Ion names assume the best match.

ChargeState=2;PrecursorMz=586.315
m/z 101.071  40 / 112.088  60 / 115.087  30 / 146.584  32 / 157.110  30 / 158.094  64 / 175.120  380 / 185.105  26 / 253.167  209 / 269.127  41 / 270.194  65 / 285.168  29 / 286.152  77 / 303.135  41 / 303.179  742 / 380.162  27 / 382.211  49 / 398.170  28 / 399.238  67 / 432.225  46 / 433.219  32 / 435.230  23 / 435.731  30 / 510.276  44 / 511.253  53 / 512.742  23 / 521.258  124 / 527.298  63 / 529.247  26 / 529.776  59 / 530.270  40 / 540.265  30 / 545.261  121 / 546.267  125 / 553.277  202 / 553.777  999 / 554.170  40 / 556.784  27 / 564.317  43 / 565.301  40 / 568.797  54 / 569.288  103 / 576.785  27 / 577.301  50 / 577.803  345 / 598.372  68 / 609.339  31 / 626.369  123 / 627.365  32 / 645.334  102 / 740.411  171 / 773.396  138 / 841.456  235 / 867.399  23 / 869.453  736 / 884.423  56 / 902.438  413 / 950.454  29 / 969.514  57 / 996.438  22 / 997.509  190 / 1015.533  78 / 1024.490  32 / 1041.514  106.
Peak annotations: y2 303.179 | b7 869.453 | y7 902.438 | y1 175.120 | prec-17^2+ 577.803 | a7 841.456 | b2-17 253.167 | b8 997.509 | b6 740.411 | y6 773.396 | y4 546.267 | y8-17^2+ 521.258 | b5 626.369 | y8-17 1041.514 | y5 645.334 | y2-17 286.152 | a5 598.372 | b3 399.238 | b2 270.194 | y1-17 158.094 | b4 527.298 | immonium R-17 112.088 | y8^2+ 529.776 | a8 969.514 | y7-18 884.423 | b3-17 382.211 | y3 432.225 | b4-17 510.276 | immonium Q 101.071 | b5-17 609.339 | y1-18 157.110 | y2-18 285.168 | y4-17 529.247 | b7^2+ 435.230
Interpretation: LREQVNEQR
Estimated probability: 0.99
Mods: none
Chemical formula: C47H82N18O17
Backbone bonds with an ion: 8 of 8
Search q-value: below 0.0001
Organism: Acididesulfobacillus acetoxydans
Neutral mass: 1170.615 Da
Order not fixed by the main ion series: none

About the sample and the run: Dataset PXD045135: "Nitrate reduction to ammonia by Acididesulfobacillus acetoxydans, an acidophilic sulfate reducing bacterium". The analysed material came from Acididesulfobacillus acetoxydans. Sample conditions: strain: DSM 29876; material: cells; medium: anoxic basal medium with glycerol and yeast extract; time: mid-exponential phase; treatment: nitrate as electron acceptor (20 mM nitrate). The enzyme used for digestion was trypsin. MS/MS on Orbitrap Exploris 480, fragmentation by HCD.